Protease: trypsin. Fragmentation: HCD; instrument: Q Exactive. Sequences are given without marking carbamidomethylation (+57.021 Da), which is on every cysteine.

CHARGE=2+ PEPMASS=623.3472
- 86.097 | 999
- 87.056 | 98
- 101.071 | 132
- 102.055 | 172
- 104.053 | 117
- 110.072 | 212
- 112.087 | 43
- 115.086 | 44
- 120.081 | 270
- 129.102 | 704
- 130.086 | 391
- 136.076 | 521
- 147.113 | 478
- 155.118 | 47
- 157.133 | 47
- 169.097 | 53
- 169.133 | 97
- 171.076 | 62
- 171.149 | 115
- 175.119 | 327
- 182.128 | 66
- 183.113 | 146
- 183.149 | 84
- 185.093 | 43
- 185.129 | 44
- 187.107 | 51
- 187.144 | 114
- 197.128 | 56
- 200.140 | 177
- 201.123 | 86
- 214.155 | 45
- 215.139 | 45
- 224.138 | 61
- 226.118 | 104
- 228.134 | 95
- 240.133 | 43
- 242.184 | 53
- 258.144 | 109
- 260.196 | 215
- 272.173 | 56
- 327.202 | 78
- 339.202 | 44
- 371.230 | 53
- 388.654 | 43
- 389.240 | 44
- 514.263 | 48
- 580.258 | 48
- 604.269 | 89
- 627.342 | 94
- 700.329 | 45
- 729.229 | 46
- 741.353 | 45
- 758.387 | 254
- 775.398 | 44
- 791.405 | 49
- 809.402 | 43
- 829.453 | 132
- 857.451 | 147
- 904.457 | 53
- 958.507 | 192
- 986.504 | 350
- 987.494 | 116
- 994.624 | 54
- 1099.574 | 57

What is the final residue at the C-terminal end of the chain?
Lysine [K].

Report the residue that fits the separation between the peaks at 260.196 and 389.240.
With a residue mass of 129.043, glutamate (E) matches the gap of 129.044.

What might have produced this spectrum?
RVEELMVELK
Probability correct: 99%

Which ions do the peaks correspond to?
86.097 (imm L/I) | 102.055 (imm E) | 104.053 (imm M) | 112.087 (imm R-NH3) | 129.102 (y1-H2O+) | 130.086 (y1-NH3+) | 147.113 (y1+) | 242.184 (y2-H2O+) | 260.196 (y2+) | 371.230 (y3-H2O+) | 389.240 (y3+) | 514.263 (b4+) | 627.342 (b5+) | 741.353 (b6-NH3+) | 758.387 (b6+) | 857.451 (b7+) | 958.507 (a8+) | 986.504 (b8+) | 1099.574 (b9+)

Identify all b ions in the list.
b4, b5, b6, b7, b8 and b9.